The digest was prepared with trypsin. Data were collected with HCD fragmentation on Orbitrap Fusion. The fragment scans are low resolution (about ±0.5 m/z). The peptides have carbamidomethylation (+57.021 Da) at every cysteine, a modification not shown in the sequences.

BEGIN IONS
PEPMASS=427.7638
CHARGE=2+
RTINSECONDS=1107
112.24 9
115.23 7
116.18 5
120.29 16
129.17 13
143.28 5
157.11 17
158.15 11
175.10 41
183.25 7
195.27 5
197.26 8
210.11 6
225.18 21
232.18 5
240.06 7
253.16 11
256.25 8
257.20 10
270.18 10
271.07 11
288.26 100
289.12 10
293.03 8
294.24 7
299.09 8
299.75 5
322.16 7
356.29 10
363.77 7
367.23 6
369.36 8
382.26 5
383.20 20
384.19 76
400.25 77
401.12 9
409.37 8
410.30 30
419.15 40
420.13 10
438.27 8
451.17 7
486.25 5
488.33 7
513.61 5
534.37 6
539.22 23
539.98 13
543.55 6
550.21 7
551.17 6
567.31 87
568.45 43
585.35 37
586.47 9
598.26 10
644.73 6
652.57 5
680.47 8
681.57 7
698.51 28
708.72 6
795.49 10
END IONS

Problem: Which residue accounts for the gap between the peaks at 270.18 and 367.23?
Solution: That is a gap of 97.05, so it matches proline (P) (residue mass 97.05).

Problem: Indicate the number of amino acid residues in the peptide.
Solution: Number of residues: 7.

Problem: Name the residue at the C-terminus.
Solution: That is arginine (R).

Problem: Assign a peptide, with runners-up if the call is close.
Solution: RLPAEIR (confidence 0.99)

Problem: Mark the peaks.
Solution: {"y2": 288.26, "b5": 567.31, "y3-NH3": 400.25, "b5 13C": 568.45, "y1": 175.10, "precursor-H2O++": 419.15, "y5": 585.35, "a4": 410.30, "y6": 698.51, "y1-H2O": 157.11, "a1": 129.17, "b2-NH3": 253.16, "b2": 270.18, "y5 13C": 586.47, "y3-NH3 13C": 401.12, "b4": 438.27, "b5-NH3": 550.21, "y4": 488.33, "b3": 367.23}

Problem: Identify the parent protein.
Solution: Multicopper oxidase family protein (KEC54_13540, A0AAX3WLU2), residues 334 to 340 (other genes whose proteins hold it: 2).

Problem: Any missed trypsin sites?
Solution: 1; cleavage was missed after R1.